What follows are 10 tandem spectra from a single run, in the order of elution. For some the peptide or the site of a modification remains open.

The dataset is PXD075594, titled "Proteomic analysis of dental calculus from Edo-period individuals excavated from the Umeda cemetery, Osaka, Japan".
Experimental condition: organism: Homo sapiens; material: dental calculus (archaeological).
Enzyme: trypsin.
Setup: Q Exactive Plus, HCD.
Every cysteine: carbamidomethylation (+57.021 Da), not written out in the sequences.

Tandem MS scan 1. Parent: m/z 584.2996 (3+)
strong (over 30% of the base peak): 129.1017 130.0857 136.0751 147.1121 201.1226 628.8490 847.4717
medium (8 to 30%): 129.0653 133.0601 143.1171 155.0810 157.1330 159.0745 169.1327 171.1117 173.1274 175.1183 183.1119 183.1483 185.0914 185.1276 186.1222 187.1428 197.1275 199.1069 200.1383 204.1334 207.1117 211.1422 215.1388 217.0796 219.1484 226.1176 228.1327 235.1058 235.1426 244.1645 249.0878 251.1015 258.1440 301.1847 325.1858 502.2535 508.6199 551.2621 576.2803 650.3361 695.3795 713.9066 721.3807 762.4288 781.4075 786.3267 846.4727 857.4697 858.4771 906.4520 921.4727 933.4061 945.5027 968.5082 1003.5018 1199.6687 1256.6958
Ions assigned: 129.1017 -> y1-H2O | 130.0857 -> y1-NH3 | 136.0751 -> immonium Y | 147.1121 -> y1 | 226.1176 -> PGA internal | 235.1426 -> a2 | 258.1440 -> SGL internal | 502.2535 -> y10²⁺ | 551.2621 -> y5 | 650.3361 -> y6 | 906.4520 -> y9 | 1003.5018 -> y10
Peptide call: VYSGLVEPGAQVTN(deam)STK
Reliability: leaning
Next best: none close

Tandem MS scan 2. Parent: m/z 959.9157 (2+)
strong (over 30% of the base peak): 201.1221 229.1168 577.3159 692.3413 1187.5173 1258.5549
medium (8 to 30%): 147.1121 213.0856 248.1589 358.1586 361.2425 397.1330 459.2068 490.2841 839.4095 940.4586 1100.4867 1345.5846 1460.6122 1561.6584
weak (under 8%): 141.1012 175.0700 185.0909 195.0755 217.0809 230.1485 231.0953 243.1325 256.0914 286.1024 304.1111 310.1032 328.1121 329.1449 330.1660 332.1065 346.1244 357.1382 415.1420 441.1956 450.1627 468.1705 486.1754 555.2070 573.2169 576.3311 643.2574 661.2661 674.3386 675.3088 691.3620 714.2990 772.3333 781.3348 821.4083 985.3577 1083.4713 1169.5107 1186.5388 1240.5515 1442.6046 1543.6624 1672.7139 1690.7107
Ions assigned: 147.1121 -> y1 | 201.1221 -> a2 | 213.0856 -> ET-H2O internal | 217.0809 -> TD internal | 229.1168 -> b2 | 230.1485 -> y2-H2O | 231.0953 -> ET internal | 243.1325 -> IE internal | 248.1589 -> y2 | 286.1024 -> TDS-H2O internal | 304.1111 -> TDS internal | 328.1121 -> ETD-H2O internal | 330.1660 -> a3 | 332.1065 -> DSQ(deam) internal | 346.1244 -> ETD internal | 358.1586 -> b3 | 361.2425 -> y3 | 441.1956 -> b4-H2O | 459.2068 -> b4 | 490.2841 -> y4 | 577.3159 -> y5 | 643.2574 -> b6-H2O | 661.2661 -> b6 | 675.3088 -> y6-NH3 | 692.3413 -> y6 | 772.3333 -> y14-H2O²⁺ | 781.3348 -> y14²⁺ | 839.4095 -> y7 | 940.4586 -> y8 | 1100.4867 -> y9 | 1169.5107 -> y10-H2O | 1187.5173 -> y10 | 1240.5515 -> y11-H2O | 1258.5549 -> y11 | 1345.5846 -> y12 | 1442.6046 -> y13-H2O | 1460.6122 -> y13 | 1543.6624 -> y14-H2O | 1561.6584 -> y14 | 1690.7107 -> y15
Peptide call: DIETDSASCTFDSQ(deam)LTK
Reliability: confident
Next best: none close

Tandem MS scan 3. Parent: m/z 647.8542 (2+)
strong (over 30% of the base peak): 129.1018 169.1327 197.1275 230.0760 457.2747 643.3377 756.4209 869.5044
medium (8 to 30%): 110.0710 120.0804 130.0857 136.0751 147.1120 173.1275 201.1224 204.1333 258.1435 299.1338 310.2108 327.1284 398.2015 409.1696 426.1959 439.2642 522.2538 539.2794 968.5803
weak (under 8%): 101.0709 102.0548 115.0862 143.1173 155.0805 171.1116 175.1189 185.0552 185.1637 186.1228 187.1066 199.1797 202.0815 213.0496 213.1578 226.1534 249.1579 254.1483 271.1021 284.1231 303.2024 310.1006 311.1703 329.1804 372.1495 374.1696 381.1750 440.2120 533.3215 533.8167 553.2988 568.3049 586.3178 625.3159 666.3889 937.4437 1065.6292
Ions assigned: 102.0548 -> immonium E | 129.1018 -> y1-H2O | 130.0857 -> y1-NH3 | 143.1173 -> IG-CO internal | 147.1120 -> y1 | 155.0805 -> PG internal | 169.1327 -> PV-CO internal | 171.1116 -> IG internal | 185.1637 -> VL-CO internal | 186.1228 -> y2-H2O | 187.1066 -> y2-NH3 | 197.1275 -> PV internal | 202.0815 -> a2 | 204.1333 -> y2 | 213.0496 -> b2-NH3 | 213.1578 -> VL internal | 230.0760 -> b2 | 254.1483 -> PGV internal | 284.1231 -> GEP internal | 299.1338 -> a3 | 303.2024 -> y3 | 310.1006 -> b3-NH3 | 310.2108 -> PVL internal | 311.1703 -> PGVG internal | 327.1284 -> b3 | 398.2015 -> a4 | 409.1696 -> b4-NH3 | 426.1959 -> b4 | 457.2747 -> y5 | 522.2538 -> b5-NH3 | 533.3215 -> y11²⁺ | 539.2794 -> b5 | 568.3049 -> y6-H2O | 586.3178 -> y6 | 643.3377 -> y7 | 756.4209 -> y8 | 869.5044 -> y9 | 968.5803 -> y10 | 1065.6292 -> y11
Peptide call: NN(deam)PVLIGEPGVGK
Reliability: fairly confident
Next best: N(deam)NPVLIGEPGVGK (doubtful)

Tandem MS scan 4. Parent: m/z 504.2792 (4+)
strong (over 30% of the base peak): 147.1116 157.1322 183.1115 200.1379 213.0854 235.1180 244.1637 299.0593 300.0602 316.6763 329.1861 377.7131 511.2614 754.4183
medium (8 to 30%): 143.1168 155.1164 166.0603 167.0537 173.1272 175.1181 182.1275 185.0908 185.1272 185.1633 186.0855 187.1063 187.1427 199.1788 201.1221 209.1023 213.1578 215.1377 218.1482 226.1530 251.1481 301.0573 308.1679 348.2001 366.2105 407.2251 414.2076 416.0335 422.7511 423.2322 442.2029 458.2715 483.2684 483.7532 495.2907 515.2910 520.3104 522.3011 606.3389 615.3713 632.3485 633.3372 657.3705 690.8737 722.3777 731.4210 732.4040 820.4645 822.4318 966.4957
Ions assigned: 147.1116 -> y1 | 157.1322 -> LA-CO internal | 173.1272 -> VT-CO internal | 183.1115 -> VT-H2O internal | 185.0908 -> PD-CO internal | 185.1272 -> LA internal | 185.1633 -> VI-CO internal | 186.0855 -> AN internal | 187.1427 -> TL-CO internal | 200.1379 -> a2 | 201.1221 -> VT internal | 209.1023 -> AH internal | 213.0854 -> PD internal | 213.1578 -> VI internal | 215.1377 -> TL internal | 226.1530 -> y2-H2O | 235.1180 -> PH internal | 244.1637 -> y2 | 251.1481 -> HL internal | 308.1679 -> AHV internal | 316.6763 -> b6-H2O²⁺ | 329.1861 -> y5²⁺ | 348.2001 -> PHL internal | 366.2105 -> b7-H2O²⁺ | 377.7131 -> y6²⁺ | 407.2251 -> y3 | 414.2076 -> HLY internal | 422.7511 -> b8-H2O²⁺ | 423.2322 -> TLAH internal | 458.2715 -> b9-H2O²⁺ | 483.7532 -> y8²⁺ | 495.2907 -> b5-H2O | 511.2614 -> PHLY internal | 515.2910 -> b10-H2O²⁺ | 520.3104 -> y4 | 632.3485 -> b6-H2O | 633.3372 -> b6-NH3 | 657.3705 -> y5 | 731.4210 -> b7-H2O | 732.4040 -> b7-NH3 | 754.4183 -> y6 | 966.4957 -> y8
Peptide call: QVTLAHVIANPDPHLYPK selected as M+1
Reliability: fairly confident
Next best: none close

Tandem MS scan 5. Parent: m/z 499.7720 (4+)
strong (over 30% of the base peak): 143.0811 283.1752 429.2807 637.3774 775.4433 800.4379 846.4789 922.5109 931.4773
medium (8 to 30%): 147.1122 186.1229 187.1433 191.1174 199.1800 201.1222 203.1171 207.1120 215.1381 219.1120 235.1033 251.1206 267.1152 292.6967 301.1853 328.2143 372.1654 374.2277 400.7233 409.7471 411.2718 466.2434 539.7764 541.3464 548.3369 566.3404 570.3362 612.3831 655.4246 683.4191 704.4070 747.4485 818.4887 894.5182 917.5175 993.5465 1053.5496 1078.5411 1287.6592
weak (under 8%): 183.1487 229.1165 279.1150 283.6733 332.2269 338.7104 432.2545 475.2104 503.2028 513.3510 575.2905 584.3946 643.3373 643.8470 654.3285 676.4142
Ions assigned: 143.0811 -> b2 | 147.1122 -> y1 | 186.1229 -> GK internal | 187.1433 -> TL-CO internal | 191.1174 -> AF-CO internal | 215.1381 -> TL internal | 219.1120 -> AF internal | 251.1206 -> FM-CO internal | 279.1150 -> FM internal | 283.1752 -> PGK internal | 283.6733 -> y5²⁺ | 332.2269 -> y3 | 372.1654 -> YAH internal | 400.7233 -> y7²⁺ | 411.2718 -> y4-H2O | 429.2807 -> y4 | 466.2434 -> y8²⁺ | 503.2028 -> MYAH internal | 539.7764 -> y9²⁺ | 566.3404 -> y5 | 570.3362 -> b6 | 575.2905 -> y10²⁺ | 637.3774 -> y6 | 655.4246 -> a7 | 683.4191 -> b7 | 800.4379 -> y7 | 818.4887 -> a8 | 846.4789 -> b8 | 917.5175 -> b9 | 931.4773 -> y8 | 1078.5411 -> y9
Peptide call: AAGLRTLYAFMYAHPGKK selected as M+1
Reliability: confident
Next best: none close

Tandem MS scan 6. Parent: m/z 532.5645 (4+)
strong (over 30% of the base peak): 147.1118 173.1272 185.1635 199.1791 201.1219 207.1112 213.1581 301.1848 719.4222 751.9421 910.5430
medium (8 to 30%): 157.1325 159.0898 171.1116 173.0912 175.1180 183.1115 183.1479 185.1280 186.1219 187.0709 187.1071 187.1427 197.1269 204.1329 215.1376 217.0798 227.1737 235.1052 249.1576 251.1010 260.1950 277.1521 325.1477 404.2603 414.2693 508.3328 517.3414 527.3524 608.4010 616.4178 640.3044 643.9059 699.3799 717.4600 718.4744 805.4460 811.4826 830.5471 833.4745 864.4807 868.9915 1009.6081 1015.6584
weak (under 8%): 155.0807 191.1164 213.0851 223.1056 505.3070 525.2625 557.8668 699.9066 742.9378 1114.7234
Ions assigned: 147.1118 -> y1 | 199.1791 -> a2 | 227.1737 -> b2 | 404.2603 -> y3 | 508.3328 -> y9²⁺ | 517.3414 -> y4 | 557.8668 -> y10²⁺ | 608.4010 -> y11²⁺ | 616.4178 -> y5 | 643.9059 -> y12²⁺ | 699.9066 -> y13-NH3²⁺ | 717.4600 -> y6 | 742.9378 -> y14-H2O²⁺ | 751.9421 -> y14²⁺ | 805.4460 -> b15²⁺ | 830.5471 -> y7 | 833.4745 -> y15²⁺ | 868.9915 -> y16²⁺ | 1015.6584 -> y9 | 1114.7234 -> y10
Peptide call: LLYAYSEATVGKITVITRK selected as M+1
Reliability: confident
Next best: none close

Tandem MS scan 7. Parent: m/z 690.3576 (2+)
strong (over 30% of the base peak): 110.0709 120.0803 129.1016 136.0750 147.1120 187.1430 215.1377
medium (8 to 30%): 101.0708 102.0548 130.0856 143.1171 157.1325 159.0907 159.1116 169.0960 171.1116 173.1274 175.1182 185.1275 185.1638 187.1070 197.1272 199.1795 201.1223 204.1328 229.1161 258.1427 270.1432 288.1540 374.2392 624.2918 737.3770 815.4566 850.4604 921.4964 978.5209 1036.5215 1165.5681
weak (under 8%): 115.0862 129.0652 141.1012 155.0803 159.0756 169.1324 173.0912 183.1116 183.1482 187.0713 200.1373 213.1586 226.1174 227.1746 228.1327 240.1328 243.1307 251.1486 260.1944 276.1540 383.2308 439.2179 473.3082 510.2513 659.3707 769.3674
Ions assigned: 102.0548 -> immonium E | 129.1016 -> y1-H2O | 130.0856 -> y1-NH3 | 136.0750 -> immonium Y | 147.1120 -> y1 | 187.1430 -> a2 | 197.1272 -> b2-H2O | 215.1377 -> b2 | 258.1427 -> y2-H2O | 276.1540 -> y2 | 439.2179 -> y3 | 510.2513 -> y4 | 624.2918 -> y5 | 737.3770 -> y6 | 850.4604 -> y7 | 921.4964 -> y8 | 1036.5215 -> y9 | 1165.5681 -> y10
Peptide call: TLEDALLNAYQ(deam)K
Reliability: confident
Next best: none close

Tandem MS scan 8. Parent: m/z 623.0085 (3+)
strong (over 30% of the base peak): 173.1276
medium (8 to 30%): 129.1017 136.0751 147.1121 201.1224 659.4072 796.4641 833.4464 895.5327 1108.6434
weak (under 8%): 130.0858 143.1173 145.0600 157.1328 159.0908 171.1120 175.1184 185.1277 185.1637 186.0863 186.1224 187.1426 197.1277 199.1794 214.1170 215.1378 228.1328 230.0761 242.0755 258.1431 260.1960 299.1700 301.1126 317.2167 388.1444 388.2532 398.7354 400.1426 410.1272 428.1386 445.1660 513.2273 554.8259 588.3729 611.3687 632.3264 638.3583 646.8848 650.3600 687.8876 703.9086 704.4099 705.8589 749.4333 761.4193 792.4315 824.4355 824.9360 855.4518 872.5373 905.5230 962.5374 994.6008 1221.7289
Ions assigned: 129.1017 -> y1-H2O | 130.0858 -> y1-NH3 | 143.1173 -> LG-CO internal | 145.0600 -> GS internal | 147.1121 -> y1 | 157.1328 -> AI-CO internal | 171.1120 -> LG internal | 173.1276 -> a2 | 185.1277 -> AI internal | 186.0863 -> NA internal | 186.1224 -> NV-CO internal | 201.1224 -> b2 | 214.1170 -> NV internal | 228.1328 -> IN internal | 230.0761 -> DN internal | 258.1431 -> b3 | 260.1960 -> y2 | 299.1700 -> NAI internal | 301.1126 -> DNA internal | 317.2167 -> y3 | 388.1444 -> SDNA internal | 388.2532 -> y4 | 398.7354 -> y8²⁺ | 554.8259 -> y11²⁺ | 588.3729 -> y6 | 611.3687 -> y12²⁺ | 646.8848 -> y13²⁺ | 659.4072 -> y7 | 703.9086 -> y14²⁺ | 704.4099 -> y14²⁺ 13C | 761.4193 -> y15²⁺ | 796.4641 -> y8 | 824.4355 -> y17-H2O²⁺ | 824.9360 -> y17-NH3²⁺ | 833.4464 -> y17²⁺ | 895.5327 -> y9 | 994.6008 -> y10 | 1108.6434 -> y11 | 1221.7289 -> y12
Peptide call: SLGSDNAINVVHATVAGLK selected as M+1
Reliability: confident
Next best: none close

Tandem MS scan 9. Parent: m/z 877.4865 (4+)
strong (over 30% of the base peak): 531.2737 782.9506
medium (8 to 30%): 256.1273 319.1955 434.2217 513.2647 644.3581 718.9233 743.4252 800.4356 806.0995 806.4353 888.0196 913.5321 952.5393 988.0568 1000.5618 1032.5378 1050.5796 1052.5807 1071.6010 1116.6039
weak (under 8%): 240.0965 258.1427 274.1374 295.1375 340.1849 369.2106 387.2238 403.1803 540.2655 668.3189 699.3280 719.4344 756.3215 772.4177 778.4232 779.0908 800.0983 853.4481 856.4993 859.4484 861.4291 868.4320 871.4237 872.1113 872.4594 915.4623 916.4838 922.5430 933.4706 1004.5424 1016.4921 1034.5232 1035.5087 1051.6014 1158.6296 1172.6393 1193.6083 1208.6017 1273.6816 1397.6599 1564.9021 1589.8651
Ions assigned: 256.1273 -> b3-H2O | 258.1427 -> SGL internal | 274.1374 -> b3 | 319.1955 -> y3 | 340.1849 -> PLE internal | 369.2106 -> b4-H2O | 387.2238 -> b4 | 434.2217 -> y4 | 513.2647 -> y5-H2O | 531.2737 -> y5 | 540.2655 -> PLEAE internal | 644.3581 -> y6 | 668.3189 -> PLEAEQ internal | 718.9233 -> b13²⁺ | 743.4252 -> y7 | 778.4232 -> b21³⁺ | 782.9506 -> b14²⁺ | 856.4993 -> y8 | 888.0196 -> b16²⁺ | 913.5321 -> y9 | 952.5393 -> b17²⁺ | 988.0568 -> b18²⁺ | 1000.5618 -> y10 | 1052.5807 -> b19²⁺ | 1071.6010 -> y11 | 1116.6039 -> b20²⁺ | 1158.6296 -> b21-NH3²⁺ | 1172.6393 -> y12 | 1273.6816 -> y13 | 1564.9021 -> b14
Peptide call: ATTIKPLEDRVLVQPLEAEQTTASGLVIPDTAK selected as M+2
Reliability: confident
Next best: none close

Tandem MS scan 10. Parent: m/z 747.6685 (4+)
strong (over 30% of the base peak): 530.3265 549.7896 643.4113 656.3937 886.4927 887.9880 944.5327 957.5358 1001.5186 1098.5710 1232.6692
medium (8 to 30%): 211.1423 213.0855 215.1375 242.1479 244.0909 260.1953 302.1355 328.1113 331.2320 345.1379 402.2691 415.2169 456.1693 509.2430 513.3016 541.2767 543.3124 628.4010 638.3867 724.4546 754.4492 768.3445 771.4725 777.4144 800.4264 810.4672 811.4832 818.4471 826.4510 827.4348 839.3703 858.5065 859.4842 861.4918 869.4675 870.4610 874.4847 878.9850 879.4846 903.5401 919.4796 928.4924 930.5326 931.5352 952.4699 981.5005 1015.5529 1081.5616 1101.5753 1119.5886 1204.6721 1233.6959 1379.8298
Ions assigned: 211.1423 -> LP internal | 213.0855 -> PD internal | 215.1375 -> LT internal | 242.1479 -> QI internal | 244.0909 -> DQ internal | 260.1953 -> y2 | 302.1355 -> TEA internal | 328.1113 -> PDD internal | 331.2320 -> y3 | 402.2691 -> y4 | 415.2169 -> LTEA internal | 456.1693 -> PDDQ internal | 513.3016 -> y5-NH3 | 530.3265 -> y5 | 541.2767 -> y10-NH3²⁺ | 543.3124 -> b5 | 549.7896 -> y10²⁺ | 628.4010 -> a6 | 638.3867 -> b6-H2O | 643.4113 -> y6 | 656.3937 -> b6 | 771.4725 -> y7 | 777.4144 -> y23³⁺ | 810.4672 -> b8 | 859.4842 -> b17²⁺ | 869.4675 -> y8-NH3 | 878.9850 -> b18-H2O²⁺ | 879.4846 -> b18-NH3²⁺ | 886.4927 -> y8 | 887.9880 -> b18²⁺ | 944.5327 -> b19²⁺ | 957.5358 -> b9 | 1001.5186 -> y9 | 1098.5710 -> y10 | 1379.8298 -> b13
Peptide call: KLTEALPGFPIVLHGGSGIPDDQIQAAIK selected as M+2
Reliability: confident
Next best: none close